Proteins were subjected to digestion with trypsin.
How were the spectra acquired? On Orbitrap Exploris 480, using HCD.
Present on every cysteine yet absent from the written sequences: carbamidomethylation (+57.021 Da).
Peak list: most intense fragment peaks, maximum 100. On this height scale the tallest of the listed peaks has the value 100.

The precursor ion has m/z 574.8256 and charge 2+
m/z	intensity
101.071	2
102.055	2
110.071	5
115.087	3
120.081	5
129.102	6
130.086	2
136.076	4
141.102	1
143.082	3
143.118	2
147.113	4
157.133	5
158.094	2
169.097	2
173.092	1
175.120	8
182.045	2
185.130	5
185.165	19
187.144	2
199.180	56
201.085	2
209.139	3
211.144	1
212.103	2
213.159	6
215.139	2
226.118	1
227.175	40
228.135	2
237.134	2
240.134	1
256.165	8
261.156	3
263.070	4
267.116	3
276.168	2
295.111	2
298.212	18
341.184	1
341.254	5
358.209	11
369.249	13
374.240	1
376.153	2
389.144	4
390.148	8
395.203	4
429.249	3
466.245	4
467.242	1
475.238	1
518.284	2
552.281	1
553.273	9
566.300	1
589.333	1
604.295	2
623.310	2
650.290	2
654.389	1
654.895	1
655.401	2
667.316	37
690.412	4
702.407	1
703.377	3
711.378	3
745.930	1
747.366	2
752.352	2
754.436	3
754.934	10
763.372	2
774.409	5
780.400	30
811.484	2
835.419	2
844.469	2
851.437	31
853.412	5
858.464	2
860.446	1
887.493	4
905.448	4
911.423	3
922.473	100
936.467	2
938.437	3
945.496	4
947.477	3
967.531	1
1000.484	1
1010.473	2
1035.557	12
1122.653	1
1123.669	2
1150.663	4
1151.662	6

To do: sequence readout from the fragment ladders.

Precursor at m/z 574.8256 and 2+, hence neutral mass 1147.637 Da.

The y ladder begins at 19.018 (water plus a proton) and is read from the C-terminus:
y1 175.120: +156.102 = R
y3 395.203: +220.083 = a gap (could be G + Y, in either order)
y4 466.245: +71.042 = A
y5 553.273: +87.028 = S
y6 667.316: +114.043 = N
y7 780.400: +113.084 = L/I
y8 851.437: +71.037 = A
y9 922.473: +71.036 = A
y10 1035.557: +113.084 = L/I
From the last y ion up to MH+: 113.09 = L/I

Stepping through the b ions from the N-terminus, beginning from a proton (1.007):
b2 227.175: +226.168 = maybe L/I + L/I
b3 298.212: +71.037 = A
b4 369.249: +71.037 = A

From these steps alone: LLAALNSA{220.083}R. Each L may be isoleucine.

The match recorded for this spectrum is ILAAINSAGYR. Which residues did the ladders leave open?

220.083: GY, 220.085 by calculation
Whole peptide: calculated 1147.635 Da, measured 1147.637.

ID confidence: 99%
Ions assigned: 922.47 -> y9+, 199.18 -> a2+, 227.18 -> b2+, 667.32 -> y6+, 851.44 -> y8+, 780.40 -> y7+, 298.21 -> b3+, 369.25 -> b4+, 1035.56 -> y10+, 553.27 -> y5+, 256.17 -> internal-LAA, 175.12 -> y1+, 341.25 -> a4+, 185.13 -> internal-LA, 157.13 -> internal-LA-CO, 136.08 -> Imm-Y, 466.25 -> y4+, 395.20 -> y3+, 905.45 -> y9-NH3+, 143.08 -> internal-AA, 115.09 -> internal-AA-CO, 650.29 -> y6-NH3+, 228.14 -> internal-IN, 763.37 -> y7-NH3+, 518.28 -> y10++, 158.09 -> y1-NH3+
Likely co-fragmented peptide: DM(ox)LAVSDNLR, charge 2, m/z 575.28; its peaks: 263.07 -> b2+, 376.15 -> b3+, 703.38 -> y6+, 774.41 -> y7+, 887.49 -> y8+